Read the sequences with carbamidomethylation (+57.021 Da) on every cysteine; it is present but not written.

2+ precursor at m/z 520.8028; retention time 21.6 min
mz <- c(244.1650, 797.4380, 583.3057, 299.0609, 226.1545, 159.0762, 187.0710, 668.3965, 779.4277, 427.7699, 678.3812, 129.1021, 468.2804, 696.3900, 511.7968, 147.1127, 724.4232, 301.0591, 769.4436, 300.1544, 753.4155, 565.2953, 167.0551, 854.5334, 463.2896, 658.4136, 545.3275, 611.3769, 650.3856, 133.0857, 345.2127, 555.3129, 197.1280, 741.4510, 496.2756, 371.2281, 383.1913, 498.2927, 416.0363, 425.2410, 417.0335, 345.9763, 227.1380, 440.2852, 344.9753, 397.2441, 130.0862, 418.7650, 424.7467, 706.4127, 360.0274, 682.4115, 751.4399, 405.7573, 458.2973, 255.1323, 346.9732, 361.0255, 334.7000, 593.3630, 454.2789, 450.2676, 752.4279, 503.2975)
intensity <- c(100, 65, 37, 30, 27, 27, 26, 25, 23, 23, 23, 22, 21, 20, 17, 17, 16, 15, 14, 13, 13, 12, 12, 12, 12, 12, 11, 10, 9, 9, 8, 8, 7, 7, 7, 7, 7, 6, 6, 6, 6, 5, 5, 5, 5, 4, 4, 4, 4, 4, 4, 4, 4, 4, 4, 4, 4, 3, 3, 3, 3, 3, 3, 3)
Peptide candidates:
#1 TTPVPSTPLK (15%)
#2 TTPVPSTLPK (10%)
#3 something else (75%)
Two adjacent residues could be the other way round.
Marked peaks, assuming the first:
129.1021	y1-H2O
130.0862	y1-NH3
147.1127	y1
300.1544	b3
371.2281	y7++
440.2852	y4-H2O
458.2973	y4
468.2804	a5
496.2756	b5
511.7968	precursor-H2O++
545.3275	y5
555.3129	a6
565.2953	b6-H2O
583.3057	b6
724.4232	y7-NH3
741.4510	y7

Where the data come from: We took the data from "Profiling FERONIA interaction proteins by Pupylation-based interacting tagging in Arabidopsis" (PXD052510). Derived from Arabidopsis thaliana. Anti-FLAG immunoprecipitation of pupylated proteins, SDS-PAGE, in-gel trypsin digestion, C18 tip cleanup; Easy-nLC 1200 C18 42-min gradient, Orbitrap Fusion Lumos DDA, label-free quantification in Proteome Discoverer 2.2. Conditions of this sample: strain: Col-0; extract: anti-FLAG immunoprecipitation of pupylated proteins. The peptides come from proteins digested with trypsin. For these measurements the instrument was Orbitrap Fusion Lumos and fragmentation was done by HCD.